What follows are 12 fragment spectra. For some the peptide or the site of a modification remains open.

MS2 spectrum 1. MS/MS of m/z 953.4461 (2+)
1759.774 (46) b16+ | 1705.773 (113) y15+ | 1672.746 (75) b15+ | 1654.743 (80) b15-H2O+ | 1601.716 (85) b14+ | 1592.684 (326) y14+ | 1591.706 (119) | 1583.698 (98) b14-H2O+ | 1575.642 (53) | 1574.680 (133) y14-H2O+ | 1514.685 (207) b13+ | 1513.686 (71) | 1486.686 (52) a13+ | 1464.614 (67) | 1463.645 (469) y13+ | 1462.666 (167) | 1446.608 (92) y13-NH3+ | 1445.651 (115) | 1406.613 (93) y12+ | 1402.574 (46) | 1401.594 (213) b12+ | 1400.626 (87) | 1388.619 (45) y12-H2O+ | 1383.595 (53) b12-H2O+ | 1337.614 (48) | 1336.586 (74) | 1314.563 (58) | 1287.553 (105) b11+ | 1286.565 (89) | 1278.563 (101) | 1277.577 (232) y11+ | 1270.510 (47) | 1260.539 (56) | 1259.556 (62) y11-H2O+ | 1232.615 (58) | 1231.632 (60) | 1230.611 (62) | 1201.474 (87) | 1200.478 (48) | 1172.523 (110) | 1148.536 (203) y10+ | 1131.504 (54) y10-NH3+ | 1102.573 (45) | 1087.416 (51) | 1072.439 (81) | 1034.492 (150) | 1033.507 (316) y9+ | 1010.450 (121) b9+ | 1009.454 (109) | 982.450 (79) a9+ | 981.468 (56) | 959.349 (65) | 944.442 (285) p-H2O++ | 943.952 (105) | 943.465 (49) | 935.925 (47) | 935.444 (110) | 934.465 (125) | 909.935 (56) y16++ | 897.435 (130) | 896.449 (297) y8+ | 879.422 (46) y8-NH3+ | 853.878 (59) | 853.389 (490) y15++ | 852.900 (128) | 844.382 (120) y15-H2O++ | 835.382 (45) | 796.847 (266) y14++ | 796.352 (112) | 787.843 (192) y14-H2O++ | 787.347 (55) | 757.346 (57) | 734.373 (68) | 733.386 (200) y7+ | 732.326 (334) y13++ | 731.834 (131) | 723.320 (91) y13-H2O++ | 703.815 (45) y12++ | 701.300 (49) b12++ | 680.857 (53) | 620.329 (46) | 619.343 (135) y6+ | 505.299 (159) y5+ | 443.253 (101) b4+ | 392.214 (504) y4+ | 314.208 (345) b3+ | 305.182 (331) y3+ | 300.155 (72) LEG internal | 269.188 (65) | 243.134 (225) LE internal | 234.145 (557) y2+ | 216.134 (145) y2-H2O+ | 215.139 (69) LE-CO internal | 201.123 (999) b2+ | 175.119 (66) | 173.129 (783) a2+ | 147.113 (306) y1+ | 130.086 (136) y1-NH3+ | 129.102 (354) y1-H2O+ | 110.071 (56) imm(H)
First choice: SLLEGQ(+0.98)EDHYNNLSASK
Confidence in the match: 0.95

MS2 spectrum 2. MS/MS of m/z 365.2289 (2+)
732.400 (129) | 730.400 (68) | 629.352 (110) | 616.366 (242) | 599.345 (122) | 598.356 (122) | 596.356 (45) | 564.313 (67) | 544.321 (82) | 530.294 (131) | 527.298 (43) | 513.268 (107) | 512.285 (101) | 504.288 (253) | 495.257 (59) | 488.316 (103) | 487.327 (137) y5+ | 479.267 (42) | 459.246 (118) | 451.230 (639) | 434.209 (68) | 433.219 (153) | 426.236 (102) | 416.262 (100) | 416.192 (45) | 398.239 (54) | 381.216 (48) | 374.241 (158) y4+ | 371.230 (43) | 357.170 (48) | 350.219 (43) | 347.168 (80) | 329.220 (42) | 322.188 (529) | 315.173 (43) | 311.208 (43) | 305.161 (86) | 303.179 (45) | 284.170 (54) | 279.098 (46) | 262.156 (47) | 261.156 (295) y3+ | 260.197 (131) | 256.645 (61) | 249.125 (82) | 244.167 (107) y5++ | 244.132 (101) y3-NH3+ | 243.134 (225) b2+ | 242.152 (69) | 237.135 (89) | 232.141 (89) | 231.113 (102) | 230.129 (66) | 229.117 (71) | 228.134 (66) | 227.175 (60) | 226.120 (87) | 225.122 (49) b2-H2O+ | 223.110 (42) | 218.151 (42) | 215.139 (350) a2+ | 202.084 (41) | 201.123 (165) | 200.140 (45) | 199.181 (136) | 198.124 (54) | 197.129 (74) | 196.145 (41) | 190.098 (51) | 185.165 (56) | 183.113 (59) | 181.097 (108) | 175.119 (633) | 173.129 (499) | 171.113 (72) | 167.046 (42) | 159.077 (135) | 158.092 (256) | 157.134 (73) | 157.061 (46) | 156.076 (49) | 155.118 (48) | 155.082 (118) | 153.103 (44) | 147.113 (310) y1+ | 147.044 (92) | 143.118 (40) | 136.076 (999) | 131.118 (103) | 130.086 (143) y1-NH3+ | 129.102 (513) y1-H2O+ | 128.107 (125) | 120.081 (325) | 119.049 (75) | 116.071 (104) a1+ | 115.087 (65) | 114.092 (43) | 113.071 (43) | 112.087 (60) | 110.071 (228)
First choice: (+42.01)-TVIIGGK
Confidence in the match: 0.40

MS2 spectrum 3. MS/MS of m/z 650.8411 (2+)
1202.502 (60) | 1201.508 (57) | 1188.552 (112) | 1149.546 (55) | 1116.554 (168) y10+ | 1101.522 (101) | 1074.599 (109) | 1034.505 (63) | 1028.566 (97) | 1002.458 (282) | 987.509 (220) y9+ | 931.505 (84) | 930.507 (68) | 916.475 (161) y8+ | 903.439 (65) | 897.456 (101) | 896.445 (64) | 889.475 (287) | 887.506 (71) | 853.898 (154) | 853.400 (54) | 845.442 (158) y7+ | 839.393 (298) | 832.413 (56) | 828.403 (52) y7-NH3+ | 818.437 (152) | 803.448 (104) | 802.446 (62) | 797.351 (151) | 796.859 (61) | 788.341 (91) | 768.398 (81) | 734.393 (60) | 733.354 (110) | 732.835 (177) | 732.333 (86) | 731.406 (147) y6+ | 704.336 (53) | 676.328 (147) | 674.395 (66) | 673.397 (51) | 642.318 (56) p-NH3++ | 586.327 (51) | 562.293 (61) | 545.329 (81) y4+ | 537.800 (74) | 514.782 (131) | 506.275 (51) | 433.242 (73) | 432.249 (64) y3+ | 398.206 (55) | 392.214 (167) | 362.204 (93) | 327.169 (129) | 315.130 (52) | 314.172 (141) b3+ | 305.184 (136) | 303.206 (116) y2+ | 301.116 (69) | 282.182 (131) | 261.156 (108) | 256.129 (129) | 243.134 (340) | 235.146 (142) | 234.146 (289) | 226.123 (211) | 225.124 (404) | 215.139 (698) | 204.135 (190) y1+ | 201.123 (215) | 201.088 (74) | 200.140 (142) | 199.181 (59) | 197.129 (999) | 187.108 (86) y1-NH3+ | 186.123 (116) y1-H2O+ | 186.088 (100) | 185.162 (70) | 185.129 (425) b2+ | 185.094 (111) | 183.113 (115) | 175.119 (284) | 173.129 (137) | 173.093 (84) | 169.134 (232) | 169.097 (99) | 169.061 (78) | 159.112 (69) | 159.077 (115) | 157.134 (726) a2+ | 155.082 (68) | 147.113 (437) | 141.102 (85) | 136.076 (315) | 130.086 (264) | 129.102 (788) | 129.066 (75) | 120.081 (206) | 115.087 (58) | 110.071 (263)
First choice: ALEAANGELEVK(+57.02)
Confidence in the match: 0.55
Other possibilities: ALEAANGELE(+57.02)VK (confidence 0.15)
The doubt is over which residue is modified.

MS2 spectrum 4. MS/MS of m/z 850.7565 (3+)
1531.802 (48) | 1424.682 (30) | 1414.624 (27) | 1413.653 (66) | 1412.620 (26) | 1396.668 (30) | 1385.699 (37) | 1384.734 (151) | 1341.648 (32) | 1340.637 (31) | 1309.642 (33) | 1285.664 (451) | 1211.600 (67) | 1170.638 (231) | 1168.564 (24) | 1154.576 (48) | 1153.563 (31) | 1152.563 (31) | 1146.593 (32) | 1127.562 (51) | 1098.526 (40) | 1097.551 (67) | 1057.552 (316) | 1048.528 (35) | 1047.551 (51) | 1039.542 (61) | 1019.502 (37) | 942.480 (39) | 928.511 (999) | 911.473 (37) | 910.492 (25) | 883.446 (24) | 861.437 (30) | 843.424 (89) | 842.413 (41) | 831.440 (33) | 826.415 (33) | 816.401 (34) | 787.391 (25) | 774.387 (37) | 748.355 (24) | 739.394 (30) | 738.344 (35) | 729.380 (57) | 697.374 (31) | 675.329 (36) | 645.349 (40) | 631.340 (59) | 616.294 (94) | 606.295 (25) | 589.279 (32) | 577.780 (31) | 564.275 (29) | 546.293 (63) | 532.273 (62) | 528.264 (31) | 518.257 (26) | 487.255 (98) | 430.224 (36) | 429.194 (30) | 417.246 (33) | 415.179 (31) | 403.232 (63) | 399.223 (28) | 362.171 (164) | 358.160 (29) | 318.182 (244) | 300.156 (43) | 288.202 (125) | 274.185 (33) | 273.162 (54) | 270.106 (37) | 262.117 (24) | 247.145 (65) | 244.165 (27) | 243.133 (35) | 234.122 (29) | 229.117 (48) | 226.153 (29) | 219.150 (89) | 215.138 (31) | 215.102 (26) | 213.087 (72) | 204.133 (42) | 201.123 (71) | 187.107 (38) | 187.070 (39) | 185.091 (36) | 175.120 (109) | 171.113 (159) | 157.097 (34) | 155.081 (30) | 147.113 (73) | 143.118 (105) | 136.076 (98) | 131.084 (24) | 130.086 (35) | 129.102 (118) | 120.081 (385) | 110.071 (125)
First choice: unknown

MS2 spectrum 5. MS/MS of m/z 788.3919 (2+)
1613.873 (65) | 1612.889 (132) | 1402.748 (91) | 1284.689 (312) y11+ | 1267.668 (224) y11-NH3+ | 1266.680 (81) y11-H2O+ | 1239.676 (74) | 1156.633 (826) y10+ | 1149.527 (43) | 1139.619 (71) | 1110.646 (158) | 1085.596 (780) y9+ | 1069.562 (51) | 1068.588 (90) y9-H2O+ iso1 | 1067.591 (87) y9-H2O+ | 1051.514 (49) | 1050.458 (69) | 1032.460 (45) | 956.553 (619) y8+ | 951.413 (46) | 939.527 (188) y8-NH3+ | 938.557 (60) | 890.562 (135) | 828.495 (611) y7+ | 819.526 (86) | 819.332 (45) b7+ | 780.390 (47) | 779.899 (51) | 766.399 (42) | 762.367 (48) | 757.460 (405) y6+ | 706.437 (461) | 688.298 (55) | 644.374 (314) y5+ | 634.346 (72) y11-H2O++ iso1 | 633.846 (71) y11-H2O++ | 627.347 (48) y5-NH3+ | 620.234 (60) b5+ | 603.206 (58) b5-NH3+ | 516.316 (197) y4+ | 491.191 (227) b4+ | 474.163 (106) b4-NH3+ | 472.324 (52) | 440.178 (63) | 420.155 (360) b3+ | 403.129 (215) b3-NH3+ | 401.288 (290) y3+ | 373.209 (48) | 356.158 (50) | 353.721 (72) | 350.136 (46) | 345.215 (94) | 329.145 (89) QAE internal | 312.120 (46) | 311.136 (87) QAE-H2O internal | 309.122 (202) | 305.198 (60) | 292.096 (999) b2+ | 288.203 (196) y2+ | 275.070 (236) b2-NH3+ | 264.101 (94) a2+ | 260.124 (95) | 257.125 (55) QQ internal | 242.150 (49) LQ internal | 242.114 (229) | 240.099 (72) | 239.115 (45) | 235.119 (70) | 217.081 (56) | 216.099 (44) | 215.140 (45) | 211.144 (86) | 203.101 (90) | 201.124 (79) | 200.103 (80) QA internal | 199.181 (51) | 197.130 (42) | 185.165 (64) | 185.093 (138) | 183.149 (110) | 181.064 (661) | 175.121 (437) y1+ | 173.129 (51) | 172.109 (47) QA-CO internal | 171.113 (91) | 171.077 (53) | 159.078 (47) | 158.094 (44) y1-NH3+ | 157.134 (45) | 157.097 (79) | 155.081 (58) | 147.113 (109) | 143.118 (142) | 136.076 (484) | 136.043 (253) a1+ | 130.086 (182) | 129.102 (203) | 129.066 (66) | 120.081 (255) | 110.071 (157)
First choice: M(+31.99)QQAEQALQDILR
Confidence in the match: 0.85

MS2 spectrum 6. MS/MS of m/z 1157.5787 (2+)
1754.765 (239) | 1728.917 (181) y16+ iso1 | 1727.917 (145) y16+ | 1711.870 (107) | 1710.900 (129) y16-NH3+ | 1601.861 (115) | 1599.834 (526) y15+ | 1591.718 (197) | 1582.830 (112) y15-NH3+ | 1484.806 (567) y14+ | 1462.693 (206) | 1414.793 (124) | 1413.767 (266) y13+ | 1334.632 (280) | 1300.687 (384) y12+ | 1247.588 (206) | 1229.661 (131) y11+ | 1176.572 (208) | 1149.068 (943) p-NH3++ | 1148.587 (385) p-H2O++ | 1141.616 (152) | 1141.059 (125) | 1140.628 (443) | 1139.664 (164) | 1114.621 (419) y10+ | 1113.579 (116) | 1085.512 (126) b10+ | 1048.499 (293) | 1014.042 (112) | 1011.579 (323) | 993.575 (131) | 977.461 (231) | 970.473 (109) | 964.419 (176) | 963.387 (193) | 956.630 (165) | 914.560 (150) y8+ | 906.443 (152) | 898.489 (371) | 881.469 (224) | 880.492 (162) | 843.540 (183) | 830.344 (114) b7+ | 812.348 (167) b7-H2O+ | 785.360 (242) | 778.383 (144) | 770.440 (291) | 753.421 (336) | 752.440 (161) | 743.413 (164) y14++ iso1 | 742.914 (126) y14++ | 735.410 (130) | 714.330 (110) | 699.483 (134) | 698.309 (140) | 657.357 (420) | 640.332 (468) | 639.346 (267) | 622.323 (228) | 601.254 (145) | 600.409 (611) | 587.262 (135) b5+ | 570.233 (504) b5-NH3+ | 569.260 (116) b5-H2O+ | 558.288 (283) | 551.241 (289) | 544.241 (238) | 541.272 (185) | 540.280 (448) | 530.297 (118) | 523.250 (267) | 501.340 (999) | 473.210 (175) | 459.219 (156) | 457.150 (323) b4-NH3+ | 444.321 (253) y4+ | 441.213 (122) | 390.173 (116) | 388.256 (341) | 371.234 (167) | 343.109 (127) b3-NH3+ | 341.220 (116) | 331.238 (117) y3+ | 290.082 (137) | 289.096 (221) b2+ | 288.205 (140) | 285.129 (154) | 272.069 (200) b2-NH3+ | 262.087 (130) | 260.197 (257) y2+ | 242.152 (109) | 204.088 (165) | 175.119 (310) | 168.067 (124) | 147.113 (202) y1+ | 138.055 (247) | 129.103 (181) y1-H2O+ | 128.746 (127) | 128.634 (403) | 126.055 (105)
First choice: QC(+57.02)ANLQN(+0.98)AIADAEQRGELALK
Confidence in the match: 0.99

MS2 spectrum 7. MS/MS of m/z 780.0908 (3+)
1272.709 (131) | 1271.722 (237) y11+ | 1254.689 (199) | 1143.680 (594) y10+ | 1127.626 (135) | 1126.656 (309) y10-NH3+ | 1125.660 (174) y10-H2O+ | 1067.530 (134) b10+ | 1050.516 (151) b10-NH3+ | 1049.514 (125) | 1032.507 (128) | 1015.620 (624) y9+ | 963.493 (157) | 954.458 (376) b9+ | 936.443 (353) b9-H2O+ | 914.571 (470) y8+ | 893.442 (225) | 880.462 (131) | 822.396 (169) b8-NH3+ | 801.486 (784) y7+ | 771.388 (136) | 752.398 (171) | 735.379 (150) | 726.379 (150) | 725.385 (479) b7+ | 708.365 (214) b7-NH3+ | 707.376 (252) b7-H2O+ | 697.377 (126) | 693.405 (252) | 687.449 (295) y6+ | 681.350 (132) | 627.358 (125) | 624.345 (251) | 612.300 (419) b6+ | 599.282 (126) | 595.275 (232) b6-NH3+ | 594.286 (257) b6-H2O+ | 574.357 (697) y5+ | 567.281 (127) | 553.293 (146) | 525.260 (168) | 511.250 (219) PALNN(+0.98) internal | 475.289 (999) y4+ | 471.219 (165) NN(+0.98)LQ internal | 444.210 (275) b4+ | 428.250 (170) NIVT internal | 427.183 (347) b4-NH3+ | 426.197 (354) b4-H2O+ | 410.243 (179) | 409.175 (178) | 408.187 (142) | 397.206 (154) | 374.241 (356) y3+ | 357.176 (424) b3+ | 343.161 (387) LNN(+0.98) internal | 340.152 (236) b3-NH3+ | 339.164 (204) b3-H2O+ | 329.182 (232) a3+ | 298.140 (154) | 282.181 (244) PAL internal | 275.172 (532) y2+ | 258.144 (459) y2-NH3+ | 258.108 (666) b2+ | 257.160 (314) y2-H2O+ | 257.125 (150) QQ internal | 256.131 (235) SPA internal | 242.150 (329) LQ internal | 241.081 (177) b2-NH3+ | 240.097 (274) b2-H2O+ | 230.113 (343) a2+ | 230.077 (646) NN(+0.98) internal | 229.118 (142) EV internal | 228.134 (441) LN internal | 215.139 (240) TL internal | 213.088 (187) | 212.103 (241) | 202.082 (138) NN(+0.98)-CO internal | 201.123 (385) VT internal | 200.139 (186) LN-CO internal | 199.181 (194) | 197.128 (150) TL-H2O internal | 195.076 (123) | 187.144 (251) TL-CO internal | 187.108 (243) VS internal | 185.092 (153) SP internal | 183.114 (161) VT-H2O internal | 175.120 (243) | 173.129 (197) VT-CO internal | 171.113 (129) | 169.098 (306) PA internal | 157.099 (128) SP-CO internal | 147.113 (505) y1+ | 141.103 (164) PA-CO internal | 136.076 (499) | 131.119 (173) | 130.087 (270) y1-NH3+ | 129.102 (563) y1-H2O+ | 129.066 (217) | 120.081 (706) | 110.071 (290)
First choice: QEVSPALNN(+0.98)LQQTLNIVTVQK
Confidence in the match: 0.75
Other possibilities: QEVSPALN(+0.98)NLQQTLNIVTVQK (confidence 0.25)
The doubt is over which residue is modified.

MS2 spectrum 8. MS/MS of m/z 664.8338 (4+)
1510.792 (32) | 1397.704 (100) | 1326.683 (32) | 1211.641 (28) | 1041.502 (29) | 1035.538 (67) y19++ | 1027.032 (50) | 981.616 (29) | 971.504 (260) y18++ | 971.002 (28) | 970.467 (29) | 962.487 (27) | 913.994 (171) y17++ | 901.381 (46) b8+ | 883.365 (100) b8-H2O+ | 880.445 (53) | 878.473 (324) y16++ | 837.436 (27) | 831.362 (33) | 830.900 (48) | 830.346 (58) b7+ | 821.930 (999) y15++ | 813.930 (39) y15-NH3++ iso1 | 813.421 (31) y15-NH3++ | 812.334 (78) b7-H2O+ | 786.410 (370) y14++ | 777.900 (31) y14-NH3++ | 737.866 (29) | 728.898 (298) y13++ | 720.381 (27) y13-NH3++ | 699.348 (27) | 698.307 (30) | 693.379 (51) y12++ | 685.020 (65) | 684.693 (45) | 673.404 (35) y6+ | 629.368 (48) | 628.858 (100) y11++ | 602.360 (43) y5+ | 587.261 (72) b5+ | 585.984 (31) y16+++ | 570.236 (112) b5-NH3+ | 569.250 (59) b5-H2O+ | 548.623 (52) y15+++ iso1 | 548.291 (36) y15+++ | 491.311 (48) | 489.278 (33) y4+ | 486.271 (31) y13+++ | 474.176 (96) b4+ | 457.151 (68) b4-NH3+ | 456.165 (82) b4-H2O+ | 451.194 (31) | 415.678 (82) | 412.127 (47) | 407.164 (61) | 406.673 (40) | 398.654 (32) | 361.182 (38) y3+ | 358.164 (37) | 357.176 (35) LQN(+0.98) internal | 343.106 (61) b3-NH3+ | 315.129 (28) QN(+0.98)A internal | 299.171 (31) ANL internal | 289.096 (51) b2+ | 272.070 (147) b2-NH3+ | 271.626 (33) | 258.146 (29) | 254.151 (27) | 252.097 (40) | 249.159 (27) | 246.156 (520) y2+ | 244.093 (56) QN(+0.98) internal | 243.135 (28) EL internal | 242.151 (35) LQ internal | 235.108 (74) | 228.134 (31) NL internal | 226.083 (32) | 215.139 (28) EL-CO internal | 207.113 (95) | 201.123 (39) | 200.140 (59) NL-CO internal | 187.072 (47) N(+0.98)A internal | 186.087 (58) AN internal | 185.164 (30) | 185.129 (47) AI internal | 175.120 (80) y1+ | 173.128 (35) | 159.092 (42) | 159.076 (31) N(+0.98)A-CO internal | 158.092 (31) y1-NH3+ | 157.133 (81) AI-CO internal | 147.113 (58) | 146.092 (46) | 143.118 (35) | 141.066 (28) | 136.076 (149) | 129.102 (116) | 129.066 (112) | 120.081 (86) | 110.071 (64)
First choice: QC(+57.02)ANLQN(+0.98)AIADAEQRGELALKDAR
Confidence in the match: 0.99

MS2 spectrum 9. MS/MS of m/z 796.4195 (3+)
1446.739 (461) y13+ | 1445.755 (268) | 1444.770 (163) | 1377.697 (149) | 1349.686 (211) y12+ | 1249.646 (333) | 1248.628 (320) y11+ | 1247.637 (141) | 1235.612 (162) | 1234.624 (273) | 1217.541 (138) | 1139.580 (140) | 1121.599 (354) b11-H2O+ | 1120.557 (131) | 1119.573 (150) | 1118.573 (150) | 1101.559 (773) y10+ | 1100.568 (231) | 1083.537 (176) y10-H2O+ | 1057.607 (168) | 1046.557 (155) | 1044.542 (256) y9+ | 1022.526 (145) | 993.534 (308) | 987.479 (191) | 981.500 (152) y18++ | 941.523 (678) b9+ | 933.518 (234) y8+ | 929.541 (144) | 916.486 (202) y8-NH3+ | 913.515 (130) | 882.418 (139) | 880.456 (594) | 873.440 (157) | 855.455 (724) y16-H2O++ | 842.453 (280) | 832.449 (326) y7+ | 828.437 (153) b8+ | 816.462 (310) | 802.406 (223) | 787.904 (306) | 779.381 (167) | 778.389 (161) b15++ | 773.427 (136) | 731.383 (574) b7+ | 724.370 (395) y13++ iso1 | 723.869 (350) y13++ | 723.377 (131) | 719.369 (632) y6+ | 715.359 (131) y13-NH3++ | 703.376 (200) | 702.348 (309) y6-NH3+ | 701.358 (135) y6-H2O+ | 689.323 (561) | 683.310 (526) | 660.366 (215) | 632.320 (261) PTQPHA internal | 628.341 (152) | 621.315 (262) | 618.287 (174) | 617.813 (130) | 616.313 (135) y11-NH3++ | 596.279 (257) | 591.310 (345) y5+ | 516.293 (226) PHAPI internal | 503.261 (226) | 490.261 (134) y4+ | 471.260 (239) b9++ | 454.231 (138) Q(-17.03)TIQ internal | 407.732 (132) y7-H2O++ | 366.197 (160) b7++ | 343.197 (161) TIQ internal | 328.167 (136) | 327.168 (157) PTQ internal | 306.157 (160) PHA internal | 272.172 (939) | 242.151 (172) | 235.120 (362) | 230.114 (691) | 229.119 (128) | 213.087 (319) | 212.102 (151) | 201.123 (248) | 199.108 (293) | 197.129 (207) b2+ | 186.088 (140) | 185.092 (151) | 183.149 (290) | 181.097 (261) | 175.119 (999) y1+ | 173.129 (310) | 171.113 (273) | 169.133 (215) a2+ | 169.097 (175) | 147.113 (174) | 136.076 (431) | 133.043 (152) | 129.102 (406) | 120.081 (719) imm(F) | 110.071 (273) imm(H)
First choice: VPTQPHAPIPTFGQ(-17.03)TIQTTVDR
Confidence in the match: 0.70

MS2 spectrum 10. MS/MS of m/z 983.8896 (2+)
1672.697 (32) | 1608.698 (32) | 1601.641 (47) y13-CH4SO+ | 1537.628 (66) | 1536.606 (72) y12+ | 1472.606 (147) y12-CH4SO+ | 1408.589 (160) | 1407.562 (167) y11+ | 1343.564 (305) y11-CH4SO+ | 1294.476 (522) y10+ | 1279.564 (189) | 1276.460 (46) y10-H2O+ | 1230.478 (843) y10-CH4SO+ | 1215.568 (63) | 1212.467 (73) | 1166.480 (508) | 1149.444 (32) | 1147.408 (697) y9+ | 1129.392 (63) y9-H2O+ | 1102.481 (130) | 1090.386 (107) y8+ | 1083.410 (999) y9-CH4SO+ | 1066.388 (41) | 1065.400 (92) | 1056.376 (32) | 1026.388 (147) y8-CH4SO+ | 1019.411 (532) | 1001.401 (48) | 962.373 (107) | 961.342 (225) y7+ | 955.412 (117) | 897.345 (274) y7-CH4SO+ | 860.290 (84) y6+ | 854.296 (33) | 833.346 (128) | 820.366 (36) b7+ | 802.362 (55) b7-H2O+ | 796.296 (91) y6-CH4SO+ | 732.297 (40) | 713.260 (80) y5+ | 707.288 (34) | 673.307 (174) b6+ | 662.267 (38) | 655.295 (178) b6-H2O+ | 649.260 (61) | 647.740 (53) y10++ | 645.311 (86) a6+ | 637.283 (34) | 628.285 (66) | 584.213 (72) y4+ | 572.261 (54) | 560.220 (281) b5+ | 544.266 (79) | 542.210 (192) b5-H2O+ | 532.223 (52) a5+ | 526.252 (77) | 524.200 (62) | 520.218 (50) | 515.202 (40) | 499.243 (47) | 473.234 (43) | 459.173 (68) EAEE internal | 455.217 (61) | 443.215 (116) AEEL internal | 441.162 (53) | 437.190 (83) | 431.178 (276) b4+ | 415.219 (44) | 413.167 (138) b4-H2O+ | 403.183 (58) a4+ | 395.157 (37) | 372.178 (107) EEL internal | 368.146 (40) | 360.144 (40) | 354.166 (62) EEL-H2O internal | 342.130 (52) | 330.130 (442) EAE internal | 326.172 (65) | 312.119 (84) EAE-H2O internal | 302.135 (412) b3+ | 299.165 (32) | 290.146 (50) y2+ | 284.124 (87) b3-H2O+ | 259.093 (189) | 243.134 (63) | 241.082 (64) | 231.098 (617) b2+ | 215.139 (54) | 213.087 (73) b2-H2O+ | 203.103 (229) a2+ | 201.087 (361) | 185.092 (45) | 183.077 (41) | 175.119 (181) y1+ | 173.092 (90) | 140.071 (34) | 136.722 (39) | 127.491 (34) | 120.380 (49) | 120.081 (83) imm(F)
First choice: TEAEELFGETM(+15.99)EMM(+31.99)DR
Confidence in the match: 0.50
Other possibilities: TEAEELFGETM(+15.99)EM(+31.99)MDR (confidence 0.40)
The doubt is over which residue is modified.

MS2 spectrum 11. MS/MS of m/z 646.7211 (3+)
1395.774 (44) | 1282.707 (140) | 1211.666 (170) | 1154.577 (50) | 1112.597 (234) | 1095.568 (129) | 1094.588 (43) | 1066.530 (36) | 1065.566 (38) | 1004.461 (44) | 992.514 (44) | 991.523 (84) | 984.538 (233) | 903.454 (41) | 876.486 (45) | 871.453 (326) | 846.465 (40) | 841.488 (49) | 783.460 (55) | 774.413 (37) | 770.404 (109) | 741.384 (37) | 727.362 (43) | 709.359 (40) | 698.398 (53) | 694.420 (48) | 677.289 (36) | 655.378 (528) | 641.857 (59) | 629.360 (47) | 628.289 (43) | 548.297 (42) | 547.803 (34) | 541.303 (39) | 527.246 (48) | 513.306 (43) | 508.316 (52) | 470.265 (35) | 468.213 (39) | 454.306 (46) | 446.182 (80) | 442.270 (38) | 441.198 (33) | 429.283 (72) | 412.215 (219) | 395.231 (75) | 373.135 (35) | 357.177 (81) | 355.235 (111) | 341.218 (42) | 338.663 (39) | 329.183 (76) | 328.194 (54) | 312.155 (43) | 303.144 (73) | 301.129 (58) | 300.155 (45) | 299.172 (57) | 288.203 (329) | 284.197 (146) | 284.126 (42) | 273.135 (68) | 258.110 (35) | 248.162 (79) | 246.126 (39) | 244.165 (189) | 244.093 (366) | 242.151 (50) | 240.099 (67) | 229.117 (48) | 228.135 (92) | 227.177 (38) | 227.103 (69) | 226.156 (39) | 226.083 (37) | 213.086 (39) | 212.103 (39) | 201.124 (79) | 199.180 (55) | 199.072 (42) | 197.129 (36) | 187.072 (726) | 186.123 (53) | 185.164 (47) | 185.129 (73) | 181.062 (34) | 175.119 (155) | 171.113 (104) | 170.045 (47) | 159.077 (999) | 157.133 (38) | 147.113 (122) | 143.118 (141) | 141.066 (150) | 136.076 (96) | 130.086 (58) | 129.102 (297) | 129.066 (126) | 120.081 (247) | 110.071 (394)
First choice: no reliable match

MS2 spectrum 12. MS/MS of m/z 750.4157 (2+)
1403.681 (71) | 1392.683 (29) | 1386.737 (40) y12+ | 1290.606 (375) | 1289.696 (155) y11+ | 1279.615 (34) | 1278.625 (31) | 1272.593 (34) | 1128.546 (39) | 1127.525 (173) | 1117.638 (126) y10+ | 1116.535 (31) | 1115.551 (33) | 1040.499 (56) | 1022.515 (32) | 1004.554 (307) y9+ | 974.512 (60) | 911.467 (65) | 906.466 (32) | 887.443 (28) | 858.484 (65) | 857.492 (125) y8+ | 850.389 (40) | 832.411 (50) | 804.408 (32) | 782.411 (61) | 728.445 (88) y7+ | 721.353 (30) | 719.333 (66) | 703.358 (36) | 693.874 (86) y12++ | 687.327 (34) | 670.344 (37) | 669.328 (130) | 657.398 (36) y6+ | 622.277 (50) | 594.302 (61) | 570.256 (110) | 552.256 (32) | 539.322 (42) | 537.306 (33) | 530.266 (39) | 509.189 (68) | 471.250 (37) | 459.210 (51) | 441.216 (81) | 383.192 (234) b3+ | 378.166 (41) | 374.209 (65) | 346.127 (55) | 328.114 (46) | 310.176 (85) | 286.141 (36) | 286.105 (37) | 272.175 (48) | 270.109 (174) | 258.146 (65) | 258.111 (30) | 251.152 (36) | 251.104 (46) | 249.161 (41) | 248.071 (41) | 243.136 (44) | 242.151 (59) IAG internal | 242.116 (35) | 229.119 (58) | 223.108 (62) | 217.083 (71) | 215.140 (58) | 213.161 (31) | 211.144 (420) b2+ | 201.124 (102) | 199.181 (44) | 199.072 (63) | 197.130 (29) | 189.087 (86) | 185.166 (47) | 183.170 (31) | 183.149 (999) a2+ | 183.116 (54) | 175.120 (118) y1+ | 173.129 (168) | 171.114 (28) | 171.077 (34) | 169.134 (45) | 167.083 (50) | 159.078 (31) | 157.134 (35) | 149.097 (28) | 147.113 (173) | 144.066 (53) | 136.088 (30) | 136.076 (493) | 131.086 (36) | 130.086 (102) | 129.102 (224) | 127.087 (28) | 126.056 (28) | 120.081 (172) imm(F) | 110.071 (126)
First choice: LPD(+57.02)IFEAQIAGLR
Confidence in the match: 0.90

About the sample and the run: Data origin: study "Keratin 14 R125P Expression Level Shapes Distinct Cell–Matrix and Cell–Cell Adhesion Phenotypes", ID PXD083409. Organism: Homo sapiens. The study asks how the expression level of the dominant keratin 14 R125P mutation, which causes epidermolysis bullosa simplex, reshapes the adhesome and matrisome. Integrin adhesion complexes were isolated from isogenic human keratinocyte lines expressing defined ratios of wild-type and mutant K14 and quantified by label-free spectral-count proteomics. The sample: material: integrin adhesion complexes from keratinocytes; time: 72 h culture; extract: DTBP-crosslinked integrin adhesion complex isolation, in-gel trypsin digestion. Proteins were proteolysed with trypsin. Spectrometer: Q Exactive HF.